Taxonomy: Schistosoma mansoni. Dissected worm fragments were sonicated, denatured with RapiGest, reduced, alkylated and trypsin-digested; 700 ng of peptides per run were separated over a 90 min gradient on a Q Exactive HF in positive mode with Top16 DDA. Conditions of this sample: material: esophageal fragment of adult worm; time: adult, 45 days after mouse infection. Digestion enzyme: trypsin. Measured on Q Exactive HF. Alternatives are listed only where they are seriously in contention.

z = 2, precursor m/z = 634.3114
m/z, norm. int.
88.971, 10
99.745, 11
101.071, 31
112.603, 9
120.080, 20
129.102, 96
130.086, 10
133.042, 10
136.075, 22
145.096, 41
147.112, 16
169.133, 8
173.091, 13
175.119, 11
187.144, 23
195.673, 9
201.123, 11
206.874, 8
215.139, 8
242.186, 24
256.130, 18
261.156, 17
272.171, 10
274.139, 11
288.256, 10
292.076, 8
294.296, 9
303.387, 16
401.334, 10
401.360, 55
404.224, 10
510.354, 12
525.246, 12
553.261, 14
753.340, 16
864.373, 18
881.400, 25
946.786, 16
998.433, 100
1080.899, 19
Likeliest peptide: TATIQAEYENK
ID confidence: 99%
Alternatives: n/a
PTMs: none | Monoisotopic mass: 1266.6092 Da | Intensity explained: 44%
Peak identities:
mz,ion
129.102,y1-H2O
145.096,a2
101.071,immonium Q
881.400,y7
136.075,immonium Y
864.373,y7-NH3
256.130,b3-H2O
261.156,y2
147.112,y1
753.340,y6
553.261,y4
173.091,b2
274.139,b3
130.086,y1-NH3